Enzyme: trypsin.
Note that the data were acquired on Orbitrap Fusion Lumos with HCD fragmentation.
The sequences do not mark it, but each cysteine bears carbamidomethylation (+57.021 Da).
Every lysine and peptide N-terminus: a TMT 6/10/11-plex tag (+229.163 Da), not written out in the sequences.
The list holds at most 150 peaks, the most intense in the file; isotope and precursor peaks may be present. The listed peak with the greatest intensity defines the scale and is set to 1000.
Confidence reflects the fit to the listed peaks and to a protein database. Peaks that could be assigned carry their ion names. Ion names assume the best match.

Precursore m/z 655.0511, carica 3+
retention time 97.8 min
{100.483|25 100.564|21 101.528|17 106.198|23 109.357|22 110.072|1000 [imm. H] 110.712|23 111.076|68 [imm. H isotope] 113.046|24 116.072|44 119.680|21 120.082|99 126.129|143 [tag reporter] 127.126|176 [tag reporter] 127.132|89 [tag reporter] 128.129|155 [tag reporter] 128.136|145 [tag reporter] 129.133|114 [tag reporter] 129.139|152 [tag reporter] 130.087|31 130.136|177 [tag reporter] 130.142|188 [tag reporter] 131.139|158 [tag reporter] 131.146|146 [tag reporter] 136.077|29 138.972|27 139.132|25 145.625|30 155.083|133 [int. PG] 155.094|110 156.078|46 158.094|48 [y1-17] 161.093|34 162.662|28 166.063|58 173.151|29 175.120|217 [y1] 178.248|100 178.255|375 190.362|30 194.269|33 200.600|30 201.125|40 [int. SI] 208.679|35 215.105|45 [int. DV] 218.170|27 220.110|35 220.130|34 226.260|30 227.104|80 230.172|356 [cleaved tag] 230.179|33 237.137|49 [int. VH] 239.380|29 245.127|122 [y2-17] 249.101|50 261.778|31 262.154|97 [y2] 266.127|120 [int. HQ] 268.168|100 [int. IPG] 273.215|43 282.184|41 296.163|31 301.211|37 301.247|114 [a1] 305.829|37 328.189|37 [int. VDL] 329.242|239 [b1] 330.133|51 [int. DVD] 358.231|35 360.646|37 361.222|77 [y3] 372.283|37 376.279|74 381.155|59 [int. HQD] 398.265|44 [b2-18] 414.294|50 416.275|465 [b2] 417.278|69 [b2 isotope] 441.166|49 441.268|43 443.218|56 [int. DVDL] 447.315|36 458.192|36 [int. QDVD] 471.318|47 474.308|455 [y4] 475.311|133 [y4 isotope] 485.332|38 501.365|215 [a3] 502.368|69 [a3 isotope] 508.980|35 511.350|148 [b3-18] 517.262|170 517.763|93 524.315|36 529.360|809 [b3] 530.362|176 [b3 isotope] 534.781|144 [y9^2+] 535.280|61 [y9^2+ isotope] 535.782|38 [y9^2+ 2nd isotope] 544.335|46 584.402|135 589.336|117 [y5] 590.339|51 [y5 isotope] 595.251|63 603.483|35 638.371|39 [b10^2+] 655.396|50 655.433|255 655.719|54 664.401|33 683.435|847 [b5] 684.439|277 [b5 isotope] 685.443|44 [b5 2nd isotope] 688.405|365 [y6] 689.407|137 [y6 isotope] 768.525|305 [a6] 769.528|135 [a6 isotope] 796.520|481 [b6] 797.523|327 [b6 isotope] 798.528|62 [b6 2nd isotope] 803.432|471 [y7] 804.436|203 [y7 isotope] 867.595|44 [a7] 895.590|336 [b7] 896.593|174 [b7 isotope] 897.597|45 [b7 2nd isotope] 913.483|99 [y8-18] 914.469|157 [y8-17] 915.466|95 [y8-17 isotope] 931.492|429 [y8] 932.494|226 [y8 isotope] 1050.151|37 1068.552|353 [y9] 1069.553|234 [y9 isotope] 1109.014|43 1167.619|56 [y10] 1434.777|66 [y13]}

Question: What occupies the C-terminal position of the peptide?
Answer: Residue: arginine (R).

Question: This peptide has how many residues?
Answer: 16 residues long.

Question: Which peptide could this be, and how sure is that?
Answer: VSIPGLVHQDVDLVSR (0.99)

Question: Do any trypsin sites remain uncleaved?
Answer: There are none.

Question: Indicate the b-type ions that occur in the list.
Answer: b1, b2, b3, b5, b6, b7 and b10.